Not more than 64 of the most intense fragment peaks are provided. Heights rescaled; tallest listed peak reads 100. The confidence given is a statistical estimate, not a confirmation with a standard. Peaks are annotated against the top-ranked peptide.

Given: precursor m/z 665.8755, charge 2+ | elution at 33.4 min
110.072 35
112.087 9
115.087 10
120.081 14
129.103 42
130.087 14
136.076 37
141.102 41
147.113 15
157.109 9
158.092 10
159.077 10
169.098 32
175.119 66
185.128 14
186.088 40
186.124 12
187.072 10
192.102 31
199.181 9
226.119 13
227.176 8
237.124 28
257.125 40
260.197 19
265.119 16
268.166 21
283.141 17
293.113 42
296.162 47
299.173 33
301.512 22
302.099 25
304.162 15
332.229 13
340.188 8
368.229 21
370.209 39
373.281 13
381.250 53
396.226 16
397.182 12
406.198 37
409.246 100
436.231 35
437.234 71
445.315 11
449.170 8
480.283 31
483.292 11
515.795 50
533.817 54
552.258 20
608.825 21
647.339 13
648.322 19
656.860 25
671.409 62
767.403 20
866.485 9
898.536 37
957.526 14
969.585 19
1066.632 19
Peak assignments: 147.113 [y1 +K], 332.229 [y2 +K(+57.02)], 445.315 [y3 +L], 671.409 [y5 +PE], 898.536 [y8 +GGL], 969.585 [y9 +A], 1066.632 [y10 +P], 533.817 [y10^2+], 265.119 [b2 +YT], 129.103 [y1-18], 130.087 [y1-17], 237.124 [a2], 656.860 [precursor-18^2+], 186.088 [int. AGG], 226.119 [int. PAG], 268.166 [int. GLP], 283.141 [int. PAGG], 299.173 [int. AGGL], 340.188 [int. LPE], 396.226 [int. PAGGL], 136.076 [immonium Y]
Proposed peptide: YTPAGGLPELK(+57.02)K (90%)
Theoretical neutral mass: 1329.7293 Da
Precursor mass error: +5.4 ppm
Bond coverage: 7 of 11
Neutral mass: 1329.736 Da
Order not shown by the fragments: Y1-T2, G5-L7, P8-E9

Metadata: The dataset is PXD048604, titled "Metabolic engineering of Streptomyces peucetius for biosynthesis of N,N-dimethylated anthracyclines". The sample was sourced from Streptomyces peucetius subsp. caesius. Digestion protease: trypsin. The measurements used Q Exactive HF as the mass spectrometer and HCD for fragmentation.